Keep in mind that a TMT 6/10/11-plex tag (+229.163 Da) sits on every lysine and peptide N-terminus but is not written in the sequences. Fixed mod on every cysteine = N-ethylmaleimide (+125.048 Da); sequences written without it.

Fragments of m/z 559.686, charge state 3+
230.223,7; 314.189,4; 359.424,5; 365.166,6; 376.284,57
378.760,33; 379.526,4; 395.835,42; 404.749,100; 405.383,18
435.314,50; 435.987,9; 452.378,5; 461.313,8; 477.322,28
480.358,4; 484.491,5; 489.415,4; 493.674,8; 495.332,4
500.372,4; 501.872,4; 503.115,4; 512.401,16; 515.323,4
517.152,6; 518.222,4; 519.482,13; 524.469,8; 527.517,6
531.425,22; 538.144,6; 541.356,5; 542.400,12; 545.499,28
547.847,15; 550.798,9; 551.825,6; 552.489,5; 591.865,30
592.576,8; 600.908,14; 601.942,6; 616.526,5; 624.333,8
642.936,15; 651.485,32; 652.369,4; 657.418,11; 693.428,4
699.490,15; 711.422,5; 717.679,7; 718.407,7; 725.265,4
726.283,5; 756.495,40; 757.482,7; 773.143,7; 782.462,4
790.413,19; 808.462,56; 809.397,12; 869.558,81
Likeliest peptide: LTVNVLPSFTK
P(correct): 0.70
Neutral mass: 1676.036 Da
Peak labels: 376.284 (y(1)) | 477.322 (y(2)) | 711.422 (y(4)) | 808.462 (y(5)) | 404.749 (y(5)++) | 657.418 (b(4)) | 756.495 (b(5)) | 869.558 (b(6)) | 693.428 (y(4)-H2O)

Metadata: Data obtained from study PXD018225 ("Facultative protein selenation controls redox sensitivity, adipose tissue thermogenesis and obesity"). In terms of species, the sample is from Mus musculus. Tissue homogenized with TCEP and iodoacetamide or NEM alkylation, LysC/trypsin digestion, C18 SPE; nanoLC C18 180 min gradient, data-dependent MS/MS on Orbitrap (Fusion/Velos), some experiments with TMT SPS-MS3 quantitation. enzyme=trypsin. Mass spectrometer: LTQ Orbitrap Velos. Fragmentation method: CID.